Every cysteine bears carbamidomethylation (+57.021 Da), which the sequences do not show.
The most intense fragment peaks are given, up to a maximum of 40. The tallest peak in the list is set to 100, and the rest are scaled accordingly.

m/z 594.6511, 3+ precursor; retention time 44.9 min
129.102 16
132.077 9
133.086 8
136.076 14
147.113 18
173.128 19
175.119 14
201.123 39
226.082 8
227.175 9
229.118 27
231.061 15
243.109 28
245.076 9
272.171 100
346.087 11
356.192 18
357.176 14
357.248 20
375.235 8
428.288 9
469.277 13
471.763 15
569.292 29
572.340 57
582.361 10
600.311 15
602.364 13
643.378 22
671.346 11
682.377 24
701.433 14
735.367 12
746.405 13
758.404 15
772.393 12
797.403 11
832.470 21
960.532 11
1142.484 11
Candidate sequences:
#1 NQILIIDEATANVDPR - confident
PTMs: none
Formula: C76H128N22O27
Calculated monoisotopic mass: 1780.9319 Da
Precursor mass error: -0.3 ppm
Explained intensity: 31%
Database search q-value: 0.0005
From protein: ATP-binding cassette sub-family C member 4 (ABCC4, O15439)
Protein positions: 1195-1210
Precursor neutral mass: 1780.931 Da
Order not fixed by the main ion series: N1-Q2, I6-A9, N12-D14
Assignments:
129.102 16 ?
132.077 9 ?
133.086 8 ?
136.076 14 ?
147.113 18 ?
173.128 19 ?
175.119 14 y(1)
201.123 39 ?
226.082 8 b(2)-NH3
227.175 9 ?
229.118 27 ?
231.061 15 ?
243.109 28 b(2)
245.076 9 ?
272.171 100 y(2)
346.087 11 ?
356.192 18 b(3)
357.176 14 ?
357.248 20 ?
375.235 8 ?
428.288 9 ?
469.277 13 b(4)
471.763 15 ?
569.292 29 ?
572.340 57 ?
582.361 10 b(5)
600.311 15 y(5)
602.364 13 ?
643.378 22 ?
671.346 11 y(6)
682.377 24 ?
701.433 14 ?
735.367 12 ?
746.405 13 ?
758.404 15 ?
772.393 12 y(7)
797.403 11 ?
832.470 21 ?
960.532 11 ?
1142.484 11 ?
Probably mixed in: KPEDVLDDDDAGSAPLK/3 at m/z 595.62, with y(1) = 147.11; y(3) = 357.25; y(4) = 428.29; b(5) = 569.29; y(6) = 572.34; y(7) = 643.38; b(6) = 682.38; y(8) = 758.40; b(7) = 797.40; b(10) = 1142.48

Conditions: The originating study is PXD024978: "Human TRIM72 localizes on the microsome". The sample derives from Homo sapiens. Streptactin affinity purification of 2xStrep-TRIM72 from HEK293T, Superose 6 SEC; microvesicle fraction lysed in SDS, FASP trypsin digest; nano-LC C18 Q Exactive top10 DDA; SEQUEST search of human UniProt. Conditions of this sample: strain: HEK293T; material: TRIM72-bound microvesicle fraction (size exclusion chromatography); genotype: overexpression of 2xStrep-tagged human TRIM72; time: 48 h after transfection; extract: streptactin affinity purification and size exclusion fraction, FASP digest. Digestion protease: trypsin. Fragmentation: HCD; instrument: Q Exactive.